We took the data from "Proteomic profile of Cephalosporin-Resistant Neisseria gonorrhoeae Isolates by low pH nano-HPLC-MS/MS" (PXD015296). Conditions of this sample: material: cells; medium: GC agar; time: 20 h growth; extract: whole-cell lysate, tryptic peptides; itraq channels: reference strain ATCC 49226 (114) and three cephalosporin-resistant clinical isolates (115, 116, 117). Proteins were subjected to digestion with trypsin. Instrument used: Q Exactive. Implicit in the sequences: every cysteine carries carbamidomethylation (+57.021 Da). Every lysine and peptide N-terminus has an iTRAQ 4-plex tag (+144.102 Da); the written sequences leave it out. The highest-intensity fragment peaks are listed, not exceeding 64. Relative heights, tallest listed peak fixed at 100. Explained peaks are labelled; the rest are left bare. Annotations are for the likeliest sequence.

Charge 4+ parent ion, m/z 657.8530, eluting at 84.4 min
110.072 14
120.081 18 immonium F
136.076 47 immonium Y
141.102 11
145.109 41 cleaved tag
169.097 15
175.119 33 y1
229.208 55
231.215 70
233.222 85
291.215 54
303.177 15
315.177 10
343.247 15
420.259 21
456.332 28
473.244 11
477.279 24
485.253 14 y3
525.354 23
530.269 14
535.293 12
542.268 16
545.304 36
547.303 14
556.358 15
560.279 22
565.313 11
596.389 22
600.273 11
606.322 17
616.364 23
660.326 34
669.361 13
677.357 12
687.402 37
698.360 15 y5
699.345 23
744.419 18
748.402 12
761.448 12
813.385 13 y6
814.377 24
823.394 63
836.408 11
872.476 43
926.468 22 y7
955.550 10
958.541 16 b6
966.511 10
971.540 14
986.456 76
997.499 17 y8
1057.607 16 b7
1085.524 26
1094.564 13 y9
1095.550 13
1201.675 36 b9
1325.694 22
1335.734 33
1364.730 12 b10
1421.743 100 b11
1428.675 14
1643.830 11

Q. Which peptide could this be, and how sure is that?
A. ISPDKEVSGYGIPAIDVNFYR
Est. probability: 0.99

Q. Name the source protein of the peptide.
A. LysM domain-containing protein (ESCNG_160013, A0AB74EQ34), residues 133 to 153; number of other genes with the same peptide: 2.